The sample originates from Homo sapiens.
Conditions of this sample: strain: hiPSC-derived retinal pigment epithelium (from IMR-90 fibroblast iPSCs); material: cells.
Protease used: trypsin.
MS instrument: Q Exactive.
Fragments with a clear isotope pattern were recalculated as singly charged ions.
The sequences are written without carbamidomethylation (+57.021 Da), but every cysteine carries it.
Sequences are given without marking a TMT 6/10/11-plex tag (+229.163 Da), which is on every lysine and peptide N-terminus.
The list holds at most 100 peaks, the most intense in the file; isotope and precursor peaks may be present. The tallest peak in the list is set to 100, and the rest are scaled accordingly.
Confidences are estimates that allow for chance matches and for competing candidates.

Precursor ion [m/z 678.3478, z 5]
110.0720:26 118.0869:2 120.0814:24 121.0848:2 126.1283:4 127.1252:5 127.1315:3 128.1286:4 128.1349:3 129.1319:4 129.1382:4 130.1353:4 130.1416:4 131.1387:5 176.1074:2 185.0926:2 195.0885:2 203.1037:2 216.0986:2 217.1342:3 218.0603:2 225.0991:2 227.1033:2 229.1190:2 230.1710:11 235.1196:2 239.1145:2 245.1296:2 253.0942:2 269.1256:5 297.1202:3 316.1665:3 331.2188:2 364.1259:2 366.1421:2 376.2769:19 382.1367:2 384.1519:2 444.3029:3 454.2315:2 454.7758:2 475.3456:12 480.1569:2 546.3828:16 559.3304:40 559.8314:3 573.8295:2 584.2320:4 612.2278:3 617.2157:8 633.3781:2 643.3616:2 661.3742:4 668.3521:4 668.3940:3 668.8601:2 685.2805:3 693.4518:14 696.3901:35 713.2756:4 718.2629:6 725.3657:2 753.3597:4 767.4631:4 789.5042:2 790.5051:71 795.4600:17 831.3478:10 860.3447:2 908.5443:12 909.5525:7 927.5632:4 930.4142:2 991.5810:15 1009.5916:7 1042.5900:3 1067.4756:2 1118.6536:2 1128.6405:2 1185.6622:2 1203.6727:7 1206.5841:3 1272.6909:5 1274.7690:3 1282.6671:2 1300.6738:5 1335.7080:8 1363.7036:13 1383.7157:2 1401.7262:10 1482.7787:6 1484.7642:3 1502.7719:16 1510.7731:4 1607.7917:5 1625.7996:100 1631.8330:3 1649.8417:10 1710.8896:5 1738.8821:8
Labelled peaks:
m/z 376.2769: y1 +K
m/z 475.3456: y2 +V
m/z 546.3828: y3 +A
m/z 693.4518: y4 +F
m/z 790.5051: y5 +P
m/z 927.5632: y6 +H
m/z 1042.5900: y7 +D
m/z 1300.6738: y9 +EE
m/z 1401.7262: y10 +T
m/z 1502.7719: y11 +T
m/z 1649.8417: y12 +F
m/z 331.2188: b1 +T
m/z 444.3029: b2 +L
m/z 559.3304: b3 +D
m/z 696.3901: b4 +H
m/z 795.4600: b5 +V
m/z 908.5443: b6 +L
m/z 454.7758: b6++
m/z 1009.5916: b7 +T
m/z 573.8295: b8++ +H
m/z 1203.6727: b9 +G
m/z 1363.7036: b10 +C
m/z 1510.7731: b11 +F
m/z 1625.7996: b12 +D
m/z 1738.8821: b13 +I
m/z 1282.6671: y9-H2O
m/z 1383.7157: y10-H2O
m/z 1484.7642: y11-H2O
m/z 1631.8330: y12-H2O
m/z 991.5810: b7-H2O
m/z 1128.6405: b8-H2O
m/z 1185.6622: b9-H2O
m/z 1607.7917: b12-H2O
m/z 668.3940: a4
m/z 767.4631: a5
m/z 1335.7080: a10
m/z 1482.7787: a11
m/z 1710.8896: a13
m/z 185.0926: int. TT-H2O
m/z 195.0885: int. HG
m/z 203.1037: int. TT
m/z 217.1342: int. PF-CO
m/z 218.0603: int. GC
m/z 225.0991: int. DH-CO
m/z 229.1190: int. LD
m/z 235.1196: int. HP
m/z 239.1145: int. TH
m/z 245.1296: int. PF
m/z 253.0942: int. DH
m/z 316.1665: int. PFA
m/z 364.1259: int. EDH-H2O
m/z 382.1367: int. EDH
m/z 480.1569: int. GCFD
m/z 110.0720: immonium H
m/z 120.0814: immonium F
m/z 230.1710: cleaved tag
m/z 126.1283: reporter
m/z 127.1252: reporter
m/z 127.1315: reporter
m/z 128.1286: reporter
m/z 128.1349: reporter
m/z 129.1319: reporter
m/z 129.1382: reporter
m/z 130.1353: reporter
m/z 130.1416: reporter
m/z 131.1387: reporter
m/z 121.0848: immonium F isotope
m/z 909.5525: b6 isotope
Candidate: TLDHVLTHGCFDIFTTEEDHPFAVK [very strong, 99%]
PTMs: only the fixed ones
Elemental formula: C148[13C]8H233N35[15N]2O45S
Mass error: +0.4 ppm
Bond coverage: 23 of 24
From protein: Tubulin-specific chaperone D (TBCD, Q9BTW9)
Protein positions: 1046-1070
Species: Homo sapiens
Neutral mass: 3386.703 Da